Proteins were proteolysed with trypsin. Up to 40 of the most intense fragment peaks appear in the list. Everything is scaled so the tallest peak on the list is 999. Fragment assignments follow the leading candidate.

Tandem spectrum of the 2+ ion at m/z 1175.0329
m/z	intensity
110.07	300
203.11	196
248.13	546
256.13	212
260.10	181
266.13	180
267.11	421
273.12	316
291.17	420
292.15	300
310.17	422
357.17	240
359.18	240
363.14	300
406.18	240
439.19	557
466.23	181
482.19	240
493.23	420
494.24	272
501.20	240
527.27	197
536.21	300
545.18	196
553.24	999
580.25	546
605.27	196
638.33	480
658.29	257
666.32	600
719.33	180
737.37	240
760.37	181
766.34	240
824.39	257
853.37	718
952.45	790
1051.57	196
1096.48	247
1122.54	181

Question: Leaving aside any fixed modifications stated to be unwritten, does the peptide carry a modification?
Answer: The answer is no.

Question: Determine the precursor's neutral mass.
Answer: With 1.00728 as the proton mass, (m/z − 1.00728) × 2 = 2348.051 Da.

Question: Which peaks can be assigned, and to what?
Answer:
imm H	110.07
internal GMA	260.10
internal HE	267.11
internal SQG	273.12
y3	291.17
b3-H2O	292.15
internal ENI	357.17
internal GMAV	359.18
y4	406.18
b4	439.19
internal THEN	482.19
y5	493.23
internal HENI	494.24
b5-NH3	536.21
b5	553.24
y6	580.25
b12-H2O++	605.27
b6	666.32
b7-H2O	719.33
b7	737.37
y8	766.34
b8	824.39
y9	853.37
y10	952.45
b11	1096.48
y12	1122.54

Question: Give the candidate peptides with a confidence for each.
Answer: ATHENIASSQGMAVVSSVSSDGSK
Chance of being right: 99%
Alternatives: n/a

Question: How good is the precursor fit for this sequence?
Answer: Theory gives m/z 1175.0530; the error is then -17.1 ppm.

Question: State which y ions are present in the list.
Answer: y3, y4, y5, y6, y8, y9, y10 and y12.

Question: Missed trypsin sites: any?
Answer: No site was missed.